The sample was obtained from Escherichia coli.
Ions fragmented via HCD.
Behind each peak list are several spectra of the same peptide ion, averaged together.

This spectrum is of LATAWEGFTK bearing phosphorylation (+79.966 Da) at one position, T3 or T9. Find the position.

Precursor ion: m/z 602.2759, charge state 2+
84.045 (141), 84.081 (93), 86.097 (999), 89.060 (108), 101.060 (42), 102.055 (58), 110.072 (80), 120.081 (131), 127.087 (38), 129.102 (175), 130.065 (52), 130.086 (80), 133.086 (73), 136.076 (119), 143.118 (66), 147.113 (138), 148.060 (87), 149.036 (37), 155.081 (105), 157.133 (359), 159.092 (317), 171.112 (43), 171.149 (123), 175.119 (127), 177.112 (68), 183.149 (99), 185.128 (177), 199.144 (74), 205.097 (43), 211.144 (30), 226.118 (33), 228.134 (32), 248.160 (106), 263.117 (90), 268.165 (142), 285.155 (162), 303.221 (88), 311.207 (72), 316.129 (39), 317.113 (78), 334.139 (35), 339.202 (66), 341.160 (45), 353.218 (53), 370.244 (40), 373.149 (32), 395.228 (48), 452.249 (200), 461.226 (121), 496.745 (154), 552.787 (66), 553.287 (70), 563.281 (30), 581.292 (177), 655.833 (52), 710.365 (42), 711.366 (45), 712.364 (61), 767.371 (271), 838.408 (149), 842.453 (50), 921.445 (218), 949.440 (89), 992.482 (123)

Supporting ion data: y4 at 452.249, y5 at 581.292 and y6 at 767.371. Fit: T3, not T9. The site of modification is T3; the peptide is LAT[Phospho]AWEGFTK.

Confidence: 99%
Annotated peaks: {"84.045": "imm E-H2O", "84.081": "imm K-NH3", "86.097": "imm L/I", "102.055": "imm E", "120.081": "imm F", "129.102": "y1-H2O", "130.086": "y1-NH3", "147.113": "y1", "157.133": "a2", "159.092": "imm W", "185.128": "b2", "205.097": "internal GF", "248.160": "y2", "268.165": "b3-H3PO4", "316.129": "internal WE", "334.139": "internal EGF", "339.202": "b4-H3PO4", "373.149": "internal WEG", "395.228": "y3", "452.249": "y4", "461.226": "y8-H3PO4++", "496.745": "y9-H3PO4++", "553.287": "parent-H3PO4++", "563.281": "y5-H2O", "581.292": "y5", "767.371": "y6", "838.408": "y7", "921.445": "y8-H3PO4", "992.482": "y9-H3PO4"}